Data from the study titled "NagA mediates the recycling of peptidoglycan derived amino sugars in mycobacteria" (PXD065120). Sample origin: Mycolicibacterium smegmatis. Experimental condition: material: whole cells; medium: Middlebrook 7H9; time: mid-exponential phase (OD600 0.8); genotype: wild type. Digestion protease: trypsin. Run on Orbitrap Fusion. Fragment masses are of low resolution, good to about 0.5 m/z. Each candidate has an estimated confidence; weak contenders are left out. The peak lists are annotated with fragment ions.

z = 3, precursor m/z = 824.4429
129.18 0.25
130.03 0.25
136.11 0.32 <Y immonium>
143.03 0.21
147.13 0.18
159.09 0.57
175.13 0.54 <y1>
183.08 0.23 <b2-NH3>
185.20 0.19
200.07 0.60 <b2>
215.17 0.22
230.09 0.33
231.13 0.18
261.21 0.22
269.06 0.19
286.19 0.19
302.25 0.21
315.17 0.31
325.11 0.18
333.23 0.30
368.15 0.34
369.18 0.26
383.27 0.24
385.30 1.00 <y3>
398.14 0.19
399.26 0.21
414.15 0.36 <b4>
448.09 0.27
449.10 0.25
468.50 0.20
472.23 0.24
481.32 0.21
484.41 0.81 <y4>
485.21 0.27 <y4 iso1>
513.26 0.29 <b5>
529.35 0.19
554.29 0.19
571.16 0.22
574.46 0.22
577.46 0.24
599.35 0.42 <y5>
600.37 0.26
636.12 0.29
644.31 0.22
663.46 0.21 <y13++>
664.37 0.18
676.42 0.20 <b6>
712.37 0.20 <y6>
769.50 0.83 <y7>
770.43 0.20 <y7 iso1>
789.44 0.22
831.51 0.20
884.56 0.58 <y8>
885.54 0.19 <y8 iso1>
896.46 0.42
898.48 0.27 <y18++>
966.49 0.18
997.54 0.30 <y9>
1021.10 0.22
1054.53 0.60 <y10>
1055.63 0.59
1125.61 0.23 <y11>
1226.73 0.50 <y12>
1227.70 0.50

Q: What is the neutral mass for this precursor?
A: That works out to 2470.307 Da: (m/z − 1.00728) × 3.

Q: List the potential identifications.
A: AQVDVYTLANAVTAGLDGLDVPLR
Conf.: 99%
Next best: none close

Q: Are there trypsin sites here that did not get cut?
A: Count: 0.

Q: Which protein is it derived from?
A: 4-hydroxy-3-methylbut-2-en-1-yl diphosphate synthase (flavodoxin) (ispG, I7G6W8), residues 287 to 310.